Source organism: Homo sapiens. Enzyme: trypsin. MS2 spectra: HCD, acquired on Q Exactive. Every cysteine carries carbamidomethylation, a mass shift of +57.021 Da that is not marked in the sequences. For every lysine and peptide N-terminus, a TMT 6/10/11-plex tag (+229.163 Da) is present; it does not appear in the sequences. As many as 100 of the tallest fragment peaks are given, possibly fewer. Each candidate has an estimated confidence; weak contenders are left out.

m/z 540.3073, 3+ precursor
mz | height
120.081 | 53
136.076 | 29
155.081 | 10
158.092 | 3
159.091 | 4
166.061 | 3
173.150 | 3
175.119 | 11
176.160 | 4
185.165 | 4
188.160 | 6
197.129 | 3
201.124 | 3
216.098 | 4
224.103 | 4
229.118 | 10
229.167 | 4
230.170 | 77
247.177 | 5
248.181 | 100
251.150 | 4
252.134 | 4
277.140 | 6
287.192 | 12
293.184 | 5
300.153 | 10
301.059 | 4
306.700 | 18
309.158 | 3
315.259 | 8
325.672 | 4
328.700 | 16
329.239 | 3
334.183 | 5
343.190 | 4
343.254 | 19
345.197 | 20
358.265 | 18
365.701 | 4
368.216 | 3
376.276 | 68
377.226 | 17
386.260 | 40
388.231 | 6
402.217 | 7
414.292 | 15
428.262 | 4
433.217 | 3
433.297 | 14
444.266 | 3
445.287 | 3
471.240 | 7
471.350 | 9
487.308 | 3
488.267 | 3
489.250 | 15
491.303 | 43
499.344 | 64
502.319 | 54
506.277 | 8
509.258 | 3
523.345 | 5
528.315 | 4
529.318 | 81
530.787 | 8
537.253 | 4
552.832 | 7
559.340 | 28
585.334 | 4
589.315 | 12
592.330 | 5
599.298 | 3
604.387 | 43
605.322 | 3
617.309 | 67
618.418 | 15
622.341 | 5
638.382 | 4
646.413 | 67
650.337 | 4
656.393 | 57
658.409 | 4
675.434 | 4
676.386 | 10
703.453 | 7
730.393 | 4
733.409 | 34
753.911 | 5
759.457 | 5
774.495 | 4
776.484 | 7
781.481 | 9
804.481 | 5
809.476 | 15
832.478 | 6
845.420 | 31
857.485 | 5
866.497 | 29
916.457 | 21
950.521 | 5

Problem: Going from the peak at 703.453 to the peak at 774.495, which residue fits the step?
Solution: The distance between the peaks is 71.042, which fits the residue mass of alanine (A), 71.037.

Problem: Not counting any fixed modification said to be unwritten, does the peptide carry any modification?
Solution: Yes, report deamidation on N1.

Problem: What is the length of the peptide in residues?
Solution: Number of residues: 11.

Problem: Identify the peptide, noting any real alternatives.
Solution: N(deam)GSQIDAVLDK
Reliability: very high

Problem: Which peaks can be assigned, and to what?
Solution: 230.170 whole tag; 300.153 int(IDA); 345.197 b1; 358.265 y1-H2O; 376.276 y1; 402.217 b2; 471.240 b3-H2O; 489.250 b3; 491.303 y2; 589.315 a4; 599.298 b4-H2O; 604.387 y3; 617.309 b4; 703.453 y4; 730.393 b5; 774.495 y5; 845.420 b6; 916.457 b7